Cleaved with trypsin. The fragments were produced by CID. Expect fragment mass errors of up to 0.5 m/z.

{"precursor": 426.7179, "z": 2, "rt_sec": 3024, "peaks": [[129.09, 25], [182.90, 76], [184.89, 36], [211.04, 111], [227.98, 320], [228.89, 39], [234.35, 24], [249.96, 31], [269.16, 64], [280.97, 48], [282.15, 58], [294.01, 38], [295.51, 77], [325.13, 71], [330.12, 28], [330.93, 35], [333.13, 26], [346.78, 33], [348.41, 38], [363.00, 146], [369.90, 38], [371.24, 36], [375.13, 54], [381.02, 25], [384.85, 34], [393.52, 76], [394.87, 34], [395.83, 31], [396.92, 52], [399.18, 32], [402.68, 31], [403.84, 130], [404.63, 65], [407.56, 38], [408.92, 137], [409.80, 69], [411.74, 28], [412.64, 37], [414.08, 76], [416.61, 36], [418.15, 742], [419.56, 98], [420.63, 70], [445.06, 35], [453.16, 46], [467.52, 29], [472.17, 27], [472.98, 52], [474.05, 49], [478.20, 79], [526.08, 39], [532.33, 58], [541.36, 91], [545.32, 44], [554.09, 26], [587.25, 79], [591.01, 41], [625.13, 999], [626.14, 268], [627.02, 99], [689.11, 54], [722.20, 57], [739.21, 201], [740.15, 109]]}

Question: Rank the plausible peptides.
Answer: LNFDLCK (confidence 98%)

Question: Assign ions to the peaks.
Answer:
b2-NH3	211.04
b2	227.98
y2	249.96
y3	363.00
b3	375.13
b4-H2O	472.17
y4	478.20
y5	625.13
y5 isotope	626.14
y6-NH3	722.20
y6	739.21
y6 isotope	740.15

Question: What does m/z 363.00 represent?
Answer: Peak m/z 363.00 -> y3: the last 3 residues (LCK), charge 1+.

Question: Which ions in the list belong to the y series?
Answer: y2, y3, y4, y5 and y6.

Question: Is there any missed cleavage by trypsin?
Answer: Zero missed sites.